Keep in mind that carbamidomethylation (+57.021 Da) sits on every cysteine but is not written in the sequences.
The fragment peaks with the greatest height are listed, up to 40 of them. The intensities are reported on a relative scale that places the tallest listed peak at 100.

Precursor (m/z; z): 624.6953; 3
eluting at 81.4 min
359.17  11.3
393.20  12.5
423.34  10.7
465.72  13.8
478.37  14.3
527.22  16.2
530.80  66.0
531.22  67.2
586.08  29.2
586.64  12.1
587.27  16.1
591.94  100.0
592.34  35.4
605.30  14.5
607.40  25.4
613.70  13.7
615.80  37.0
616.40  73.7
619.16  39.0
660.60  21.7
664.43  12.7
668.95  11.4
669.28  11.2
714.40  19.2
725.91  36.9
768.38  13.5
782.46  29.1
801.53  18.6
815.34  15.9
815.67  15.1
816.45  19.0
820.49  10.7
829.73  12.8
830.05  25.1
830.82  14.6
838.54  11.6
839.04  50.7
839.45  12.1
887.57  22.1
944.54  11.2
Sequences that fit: {"VPLLLQHQGATQNLLAR": 0.99}
Mods: none
Monoisotopic mass: 1871.0741 Da
Precursor error: -5.4 ppm
Share of listed intensity explained: 24%
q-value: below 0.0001
Protein: CTP synthase (AB1Y20_015170, A0AB34JXR5)
Order not fixed by the main ion series: G9-A10, Q12-L14, L15-R17
Peak identities: {"359.17": "y3", "423.34": "b4", "465.72": "b8 2+", "591.94": "y16 3+", "605.30": "y11 2+", "664.43": "b6", "668.95": "y12 2+", "714.40": "y6", "801.53": "b7", "815.34": "y7", "838.54": "y15 2+"}

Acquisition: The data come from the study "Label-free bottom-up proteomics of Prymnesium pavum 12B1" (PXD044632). The sample comes from Prymnesium parvum. Conditions of this sample: strain: 12B1; material: lyophilized cell pellet; extract: tryptic peptides (urea/SDS lysate). Digested with trypsin. Run on Orbitrap Fusion, fragmented with CID. Fragment masses are of low resolution, good to about 0.5 m/z.